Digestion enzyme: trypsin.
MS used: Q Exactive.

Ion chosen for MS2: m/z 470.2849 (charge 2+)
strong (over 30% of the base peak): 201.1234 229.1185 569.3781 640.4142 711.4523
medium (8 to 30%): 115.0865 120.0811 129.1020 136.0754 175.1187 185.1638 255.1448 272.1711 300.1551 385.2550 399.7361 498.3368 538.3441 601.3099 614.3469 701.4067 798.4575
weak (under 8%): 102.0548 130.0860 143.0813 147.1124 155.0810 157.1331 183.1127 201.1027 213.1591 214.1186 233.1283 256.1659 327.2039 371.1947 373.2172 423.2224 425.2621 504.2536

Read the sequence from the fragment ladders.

The precursor m/z of 470.2849 at charge 2+ translates to a neutral mass of 938.555 Da.

y ladder, read from the C-terminal end, beginning with water plus a proton (19.018):
y1 175.1187: +156.1009 = R
y2 272.1711: +97.0524 = P
y3 385.2550: +113.0839 = L/I
y4 498.3368: +113.0818 = L/I
y5 569.3781: +71.0413 = A
y6 640.4142: +71.0361 = A
y7 711.4523: +71.0381 = A
MH+ - last y ion: 228.11 = possibly D + L/I, or E + V, or M + P

b ladder, read from the N-terminal end, beginning with a proton (1.007):
b2 229.1185: +228.1112 = possibly D + L/I, or E + V, or M + P
b3 300.1551: +71.0366 = A
b4 371.1947: +71.0396 = A

These steps get as far as {228.1112}AAALLPR, leaving the gaps open. Any L could be I.

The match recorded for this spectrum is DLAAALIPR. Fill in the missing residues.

DL weighs 228.111, for the gap of 228.1112.
Its calculated mass is 938.555 Da, and the precursor gives 938.555.

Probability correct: 99%
Peak assignments: {"y1": 175.1187, "y2": 272.1711, "y3": 385.2550, "y4": 498.3368, "y5": 569.3781, "y6": 640.4142, "y7": 711.4523, "b2": 229.1185, "b3": 300.1551, "b4": 371.1947, "y2-NH3": 255.1448, "a2": 201.1234, "AA-CO internal": 115.0865, "AA internal": 143.0813, "AAA internal": 214.1186, "LAA internal": 256.1659, "LAAA internal": 327.2039}